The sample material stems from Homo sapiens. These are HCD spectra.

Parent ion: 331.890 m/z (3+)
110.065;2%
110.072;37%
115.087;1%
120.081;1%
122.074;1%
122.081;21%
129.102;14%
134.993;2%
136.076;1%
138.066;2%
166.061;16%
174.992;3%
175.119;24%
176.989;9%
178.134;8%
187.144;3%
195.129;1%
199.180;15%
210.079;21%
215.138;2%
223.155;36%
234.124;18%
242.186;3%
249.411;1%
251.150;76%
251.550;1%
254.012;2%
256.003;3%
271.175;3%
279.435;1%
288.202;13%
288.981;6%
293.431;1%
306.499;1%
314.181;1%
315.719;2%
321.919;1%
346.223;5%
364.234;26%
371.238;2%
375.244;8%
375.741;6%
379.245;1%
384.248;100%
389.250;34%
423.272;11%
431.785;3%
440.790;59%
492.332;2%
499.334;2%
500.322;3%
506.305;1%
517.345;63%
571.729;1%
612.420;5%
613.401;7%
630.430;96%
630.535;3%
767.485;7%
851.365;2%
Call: LLHLKTIR (high, 99%)
PTMs: none
Matched intensity: 80%
Bond coverage: 7 of 7
Taxon: Homo sapiens
Residues whose order the peaks leave open: none
Peak identities:
110.072,immonium H
175.119,y(1)
187.144,internal TI-28
195.129,y(3)^2
199.180,a(2)
215.138,internal TI
223.155,internal LH-28
242.186,internal LK
251.150,internal LH
271.175,y(2)-17
288.202,y(2)
315.719,y(5)^2
346.223,b(3)-18
364.234,b(3)
371.238,y(3)-18
375.244,y(6)-18^2
379.245,internal HLK
384.248,y(6)^2
389.250,y(3)
431.785,y(7)-18^2
440.790,y(7)^2
492.332,internal LHLK
499.334,y(4)-18
500.322,y(4)-17
517.345,y(4)
612.420,y(5)-18
613.401,y(5)-17
630.430,y(5)
767.485,y(6)